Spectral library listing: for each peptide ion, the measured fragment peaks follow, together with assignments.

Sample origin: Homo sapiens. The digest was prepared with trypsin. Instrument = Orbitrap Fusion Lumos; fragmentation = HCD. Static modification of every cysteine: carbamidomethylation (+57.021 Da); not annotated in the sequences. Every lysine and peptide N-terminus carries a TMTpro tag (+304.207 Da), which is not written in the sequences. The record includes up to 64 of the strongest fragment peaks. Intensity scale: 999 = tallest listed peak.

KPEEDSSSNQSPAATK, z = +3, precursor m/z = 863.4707
mass=141.102;height=47 int(PA-CO),
mass=169.097;height=57 int(PA),
mass=230.169;height=155,
mass=233.180;height=78,
mass=240.133;height=47 int(PAA),
mass=305.214;height=129 whole tag,
mass=355.264;height=49,
mass=369.261;height=166 b1^2+,
mass=388.287;height=87,
mass=396.250;height=132 y5^2+,
mass=451.319;height=342 y1,
mass=482.309;height=46 b3^2+,
mass=546.830;height=47 b4^2+,
mass=552.366;height=412 y2,
mass=576.379;height=64,
mass=577.379;height=82,
mass=580.390;height=63,
mass=582.396;height=66,
mass=604.343;height=237 b5^2+,
mass=623.403;height=372 y3,
mass=647.859;height=67 b6^2+,
mass=691.375;height=78 b7^2+,
mass=694.440;height=202 y4,
mass=709.520;height=47 a1,
mass=720.893;height=44,
mass=726.387;height=36,
mass=734.891;height=95 b8^2+,
mass=737.515;height=439 b1,
mass=773.482;height=63 y5-H2O,
mass=777.915;height=51,
mass=782.907;height=62 b9-H2O^2+,
mass=791.492;height=999 y5,
mass=791.912;height=283 b9^2+,
mass=800.425;height=180,
mass=841.943;height=99,
mass=846.933;height=36 b10-H2O^2+,
mass=855.941;height=298 b10^2+,
mass=857.463;height=44 parent-H2O^3+,
mass=857.795;height=107 parent-NH3^3+,
mass=858.128;height=184 parent-NH3^3+ iso1,
mass=860.514;height=37 y6-H2O,
mass=876.948;height=49,
mass=877.456;height=61,
mass=878.524;height=350 y6,
mass=881.940;height=37,
mass=885.461;height=59,
mass=890.452;height=120 b11-H2O^2+,
mass=890.950;height=211 b11-NH3^2+,
mass=899.457;height=239 b11^2+,
mass=975.491;height=45,
mass=984.002;height=54,
mass=989.558;height=55 y7-NH3,
mass=1006.582;height=36 y7,
mass=1180.623;height=38,
mass=1206.122;height=47,
mass=1207.665;height=93,
mass=1208.131;height=51,
mass=1214.131;height=56,
mass=1214.631;height=130,
mass=1217.139;height=151,
mass=1381.721;height=78,
mass=1554.753;height=37,
mass=1797.907;height=37 b11,
mass=1851.879;height=43 y15
Match probability: 0.99

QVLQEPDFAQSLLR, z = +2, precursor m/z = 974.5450
mass=120.080;height=91 Imm-F,
mass=175.118;height=234 y1,
mass=230.170;height=280,
mass=233.180;height=118,
mass=305.214;height=265 whole tag,
mass=405.277;height=177 a1,
mass=418.298;height=110,
mass=420.241;height=152,
mass=433.272;height=826 b1,
mass=451.319;height=415,
mass=488.319;height=97 y4,
mass=504.346;height=141 a2,
mass=522.357;height=126,
mass=532.341;height=501 b2,
mass=548.371;height=96,
mass=645.424;height=363 b3,
mass=650.332;height=111,
mass=651.400;height=110,
mass=721.368;height=213,
mass=742.477;height=98,
mass=761.358;height=86,
mass=764.481;height=107,
mass=773.482;height=296 b4,
mass=792.441;height=164,
mass=820.436;height=277,
mass=834.482;height=712 y7,
mass=902.526;height=582 b5,
mass=911.553;height=100,
mass=943.030;height=999,
mass=966.035;height=181 parent-NH3^2+,
mass=966.531;height=307 parent-NH3^2+ iso1,
mass=982.587;height=90,
mass=1020.505;height=85,
mass=1038.506;height=101,
mass=1046.561;height=502 y9,
mass=1047.564;height=782,
mass=1065.625;height=107,
mass=1114.605;height=165 b7,
mass=1121.576;height=104,
mass=1175.603;height=204 y10,
mass=1176.606;height=225 y10 iso1,
mass=1185.576;height=90,
mass=1287.636;height=101,
mass=1303.663;height=192 y11,
mass=1304.664;height=367,
mass=1333.711;height=101,
mass=1363.699;height=96,
mass=1416.744;height=159 y12,
mass=1417.749;height=538,
mass=1515.816;height=92 y13,
mass=1516.816;height=383,
mass=1644.870;height=92,
mass=1719.917;height=186,
mass=1724.911;height=107,
mass=1729.938;height=101,
mass=1730.938;height=130,
mass=1775.941;height=95,
mass=1776.936;height=151,
mass=1787.944;height=420,
mass=1788.941;height=574,
mass=1790.952;height=368,
mass=1791.951;height=448,
mass=1792.956;height=540,
mass=1793.961;height=829
Match probability: 0.99

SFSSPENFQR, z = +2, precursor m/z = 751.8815
mass=120.081;height=24 Imm-F,
mass=149.736;height=38,
mass=173.149;height=24,
mass=175.119;height=140 y1,
mass=178.241;height=110,
mass=227.103;height=25,
mass=230.170;height=153,
mass=233.180;height=45,
mass=305.214;height=100 whole tag,
mass=333.722;height=25,
mass=341.146;height=38 int(PEN),
mass=364.251;height=28 a1,
mass=392.246;height=99 b1,
mass=404.282;height=60,
mass=433.218;height=25 y3-NH3,
mass=451.319;height=93,
mass=512.818;height=26,
mass=539.315;height=48 b2,
mass=547.262;height=56 y4-NH3,
mass=564.288;height=206 y4,
mass=598.811;height=27,
mass=626.346;height=60 b3,
mass=633.299;height=24,
mass=634.330;height=27,
mass=651.970;height=27,
mass=685.381;height=38 a4,
mass=695.368;height=64 b4-H2O,
mass=713.378;height=204 b4,
mass=719.903;height=91,
mass=736.876;height=38,
mass=742.877;height=58 parent-H2O^2+,
mass=773.354;height=52 y6-NH3,
mass=790.383;height=101 y6,
mass=846.158;height=24,
mass=877.416;height=74 y7,
mass=939.472;height=118 b6,
mass=964.447;height=89 y8,
mass=994.541;height=40,
mass=1048.564;height=26,
mass=1053.515;height=73 b7,
mass=1111.514;height=98 y9,
mass=1198.544;height=83,
mass=1200.582;height=77 b8,
mass=1216.266;height=29,
mass=1255.580;height=40,
mass=1270.577;height=35,
mass=1273.589;height=136,
mass=1312.606;height=26,
mass=1324.593;height=73,
mass=1328.624;height=87,
mass=1329.610;height=114,
mass=1330.611;height=142,
mass=1341.618;height=484,
mass=1341.719;height=34,
mass=1343.734;height=34,
mass=1344.734;height=61,
mass=1345.628;height=379,
mass=1345.734;height=62,
mass=1346.631;height=683,
mass=1347.635;height=999,
mass=1347.728;height=65,
mass=1347.834;height=78,
mass=1374.626;height=29,
mass=1376.629;height=44
Match probability: 0.99

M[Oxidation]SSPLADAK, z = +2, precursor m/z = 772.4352
mass=178.242;height=22,
mass=230.169;height=83,
mass=233.179;height=15,
mass=246.155;height=26,
mass=276.216;height=30,
mass=305.214;height=53 whole tag,
mass=382.208;height=18,
mass=388.251;height=42,
mass=451.319;height=98 y1,
mass=452.249;height=40 b1,
mass=475.282;height=22 b2-CH4SO,
mass=501.334;height=17,
mass=512.781;height=14,
mass=522.356;height=180 y2,
mass=534.320;height=16,
mass=539.281;height=25 b2,
mass=544.304;height=15,
mass=562.314;height=70 b3-CH4SO,
mass=598.317;height=15 a3,
mass=611.314;height=27,
mass=626.312;height=46 b3,
mass=637.383;height=67 y3,
mass=675.312;height=34,
mass=708.368;height=94,
mass=708.419;height=59 y4,
mass=708.898;height=18,
mass=731.430;height=27,
mass=735.446;height=33,
mass=740.368;height=37,
mass=740.436;height=999 parent-CH4SO^2+,
mass=740.895;height=20,
mass=763.435;height=16 parent-H2O^2+,
mass=764.923;height=29,
mass=799.443;height=20,
mass=806.482;height=20,
mass=836.449;height=28 b5,
mass=843.487;height=32 b6-CH4SO,
mass=870.481;height=18,
mass=907.484;height=17 b6,
mass=918.556;height=152 y6,
mass=938.492;height=26,
mass=958.514;height=147 b7-CH4SO,
mass=1005.587;height=63 y7,
mass=1022.512;height=63 b7,
mass=1029.552;height=35 b8-CH4SO,
mass=1092.619;height=57 y8,
mass=1093.551;height=19 b8,
mass=1100.587;height=29,
mass=1175.656;height=28,
mass=1250.700;height=40,
mass=1254.592;height=14,
mass=1260.610;height=17,
mass=1306.728;height=15,
mass=1314.701;height=22,
mass=1318.726;height=69,
mass=1322.739;height=87,
mass=1323.740;height=119,
mass=1324.745;height=225,
mass=1371.721;height=18,
mass=1382.724;height=29,
mass=1383.724;height=42,
mass=1386.737;height=44,
mass=1387.737;height=67,
mass=1388.742;height=136
Match probability: 0.99

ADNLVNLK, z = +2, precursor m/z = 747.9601
mass=136.076;height=51,
mass=210.025;height=44,
mass=230.170;height=336,
mass=232.177;height=74,
mass=233.180;height=155,
mass=305.214;height=267 whole tag,
mass=348.256;height=106 a1,
mass=354.687;height=40,
mass=376.251;height=310 b1,
mass=388.288;height=120,
mass=390.205;height=73,
mass=450.318;height=44,
mass=451.320;height=999 y1,
mass=491.278;height=631 b2,
mass=520.305;height=56,
mass=548.373;height=79,
mass=550.387;height=64,
mass=562.315;height=41,
mass=564.404;height=359 y2,
mass=579.378;height=73,
mass=605.321;height=436 b3,
mass=623.265;height=291,
mass=633.388;height=115,
mass=650.416;height=110,
mass=661.421;height=50 y3-NH3,
mass=678.447;height=882 y3,
mass=690.410;height=255 a4,
mass=715.944;height=52,
mass=718.405;height=771 b4,
mass=738.955;height=222 parent-H2O^2+,
mass=739.447;height=628 parent-NH3^2+,
mass=740.393;height=54,
mass=777.515;height=443 y4,
mass=779.403;height=83,
mass=789.479;height=108 a5,
mass=811.429;height=45,
mass=813.478;height=76,
mass=817.473;height=848 b5,
mass=887.456;height=71,
mass=889.475;height=39,
mass=890.598;height=144 y5,
mass=892.487;height=62,
mass=903.520;height=62 a6,
mass=931.516;height=661 b6,
mass=987.617;height=43 y6-NH3,
mass=1004.641;height=496 y6,
mass=1016.604;height=75 a7,
mass=1044.600;height=520 b7,
mass=1062.610;height=76,
mass=1119.668;height=215 y7,
mass=1190.705;height=178,
mass=1245.523;height=39,
mass=1262.740;height=87,
mass=1265.750;height=227,
mass=1316.560;height=52,
mass=1316.752;height=189,
mass=1319.763;height=92,
mass=1320.765;height=142,
mass=1321.767;height=148,
mass=1333.776;height=831,
mass=1334.776;height=944,
mass=1337.786;height=821,
mass=1338.790;height=900,
mass=1339.794;height=926
Match probability: 0.99

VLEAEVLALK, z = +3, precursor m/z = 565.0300
mass=120.081;height=18,
mass=136.076;height=14,
mass=141.339;height=16,
mass=141.343;height=12,
mass=157.133;height=36 int(LA-CO),
mass=185.128;height=36 int(LA),
mass=185.165;height=12 int(VL-CO),
mass=201.087;height=71 int(EA),
mass=213.159;height=20 int(VL),
mass=229.118;height=10 int(EV),
mass=230.170;height=96,
mass=232.177;height=46,
mass=305.214;height=74 whole tag,
mass=312.119;height=10,
mass=323.708;height=33,
mass=326.150;height=12,
mass=334.193;height=12,
mass=336.200;height=12,
mass=359.227;height=106,
mass=376.287;height=12 a1,
mass=388.288;height=61,
mass=404.282;height=86 b1,
mass=418.298;height=31,
mass=423.748;height=189,
mass=424.287;height=16,
mass=427.180;height=14,
mass=450.316;height=31,
mass=451.319;height=677 y1,
mass=452.282;height=117,
mass=461.304;height=37,
mass=473.282;height=155,
mass=506.325;height=12,
mass=517.366;height=80 b2,
mass=529.824;height=31,
mass=537.371;height=36,
mass=547.352;height=61,
mass=548.336;height=209,
mass=563.401;height=11,
mass=573.371;height=14,
mass=574.385;height=33,
mass=617.430;height=11 y3-H2O,
mass=634.437;height=12,
mass=635.440;height=391 y3,
mass=646.409;height=253 b3,
mass=666.378;height=27,
mass=717.446;height=258 b4,
mass=748.524;height=120 y4,
mass=802.499;height=15,
mass=813.446;height=13,
mass=818.493;height=29 a5,
mass=828.477;height=16 b5-H2O,
mass=845.485;height=19,
mass=846.487;height=999 b5,
mass=847.592;height=13 y5,
mass=917.562;height=17 a6,
mass=927.546;height=13 b6-H2O,
mass=945.556;height=421 b6,
mass=1016.593;height=14,
mass=1058.638;height=22 b7,
mass=1129.674;height=17 b8
Match probability: 0.99